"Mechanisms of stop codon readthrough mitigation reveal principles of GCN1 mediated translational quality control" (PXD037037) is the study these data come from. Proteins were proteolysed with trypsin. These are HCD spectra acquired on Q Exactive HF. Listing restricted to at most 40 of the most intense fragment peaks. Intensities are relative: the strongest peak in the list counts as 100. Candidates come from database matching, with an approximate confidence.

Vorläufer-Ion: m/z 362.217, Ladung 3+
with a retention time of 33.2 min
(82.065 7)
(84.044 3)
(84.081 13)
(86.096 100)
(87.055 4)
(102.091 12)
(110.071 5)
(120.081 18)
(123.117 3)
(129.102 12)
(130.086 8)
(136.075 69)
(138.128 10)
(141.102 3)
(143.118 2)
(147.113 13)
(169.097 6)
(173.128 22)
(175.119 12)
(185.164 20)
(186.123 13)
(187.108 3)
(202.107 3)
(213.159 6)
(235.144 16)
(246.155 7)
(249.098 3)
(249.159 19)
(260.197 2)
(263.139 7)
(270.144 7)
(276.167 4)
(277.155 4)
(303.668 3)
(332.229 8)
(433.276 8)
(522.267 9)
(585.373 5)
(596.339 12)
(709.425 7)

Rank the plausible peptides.
IVYLYTK(cam)K (90%)

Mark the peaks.
84.081 is imm K-NH3 | 86.096 is imm L/I | 129.102 is y1-H2O+ | 130.086 is y1-NH3+ | 136.075 is imm Y | 147.113 is y1+ | 185.164 is a2+ | 213.159 is b2+ | 235.144 is int(VY-CO) | 249.159 is int(YL-CO) | 263.139 is int(VY) | 277.155 is int(YL) | 332.229 is y2+ | 433.276 is y3+ | 596.339 is y4+ | 709.425 is y5+

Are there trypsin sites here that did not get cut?
No, none.

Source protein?
Large ribosomal subunit protein eL34 (RPL34, P49207, Homo sapiens), residues 30 to 37.